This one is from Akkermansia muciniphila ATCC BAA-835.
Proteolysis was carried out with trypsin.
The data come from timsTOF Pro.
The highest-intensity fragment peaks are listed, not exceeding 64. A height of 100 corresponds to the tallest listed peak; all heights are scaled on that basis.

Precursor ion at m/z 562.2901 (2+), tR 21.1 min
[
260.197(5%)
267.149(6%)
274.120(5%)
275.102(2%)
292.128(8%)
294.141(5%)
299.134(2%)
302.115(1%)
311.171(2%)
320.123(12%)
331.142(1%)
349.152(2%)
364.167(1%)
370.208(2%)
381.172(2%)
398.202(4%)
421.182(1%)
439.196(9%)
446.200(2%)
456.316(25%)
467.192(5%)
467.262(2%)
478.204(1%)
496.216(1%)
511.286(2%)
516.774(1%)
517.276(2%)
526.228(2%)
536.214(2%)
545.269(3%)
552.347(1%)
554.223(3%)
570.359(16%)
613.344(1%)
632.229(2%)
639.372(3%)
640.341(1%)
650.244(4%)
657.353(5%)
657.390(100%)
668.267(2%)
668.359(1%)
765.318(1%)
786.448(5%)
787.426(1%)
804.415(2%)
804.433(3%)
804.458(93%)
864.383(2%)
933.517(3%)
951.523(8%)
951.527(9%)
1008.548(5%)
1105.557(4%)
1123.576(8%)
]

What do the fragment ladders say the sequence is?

Precursor: m/z 562.2901; charge: 2+; neutral mass: 1122.566 Da.

y ladder as read from the C-terminus, with water plus a proton (19.018) as the base:
y2 260.197: +241.179 = possibly K + L/I
y4 456.316: +196.119 = possibly P + V
y5 570.359: +114.043 = N
y6 657.390: +87.031 = S
y7 804.458: +147.068 = F
y8 951.527: +147.069 = F
y9 1008.548: +57.021 = G
Delta (MH+ - last y): 115.02 = tentatively D

Reading the b ions from the N-terminus, with a proton (1.007) as the start:
b? 320.123: +319.116 = unidentified residues
b? 467.192: +147.069 = F
b? 554.223: +87.031 = S
b? 668.267: +114.044 = N
b? 765.318: +97.051 = P
b? 864.383: +99.065 = V
Delta mass, final b ion to full peptide (MH+ minus water): 241.18 = possibly K + L/I

Together the steps give <115.02>GFFSNPV<241.179>, with each open stretch written as its mass.

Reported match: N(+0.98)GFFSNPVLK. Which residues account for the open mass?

N(+0.98) accounts for the 115.02 gap (calc. 115.027).
LK accounts for the 241.179 gap (calc. 241.179).
The peptide's calculated mass is 1122.571 Da.

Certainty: 0.99
Annotation:
657.390	y6
804.458	y7
456.316	y4
570.359	y5
320.123	b3
439.196	a4
951.527	y8
1123.576	p
292.128	a3
786.448	y7-H2O
260.197	y2
467.192	b4
1008.548	y9
398.202	SNPV internal
554.223	b5
933.517	y8-H2O
299.134	SNP internal
668.267	b6
864.383	b8
526.228	a5
446.200	FSNP internal
311.171	NPV internal
536.214	b5-H2O
467.262	y8-H2O^2+
349.152	FSN internal
787.426	y7-NH3
331.142	FSN-H2O internal
496.216	FFSN internal
302.115	b3-H2O
765.318	b7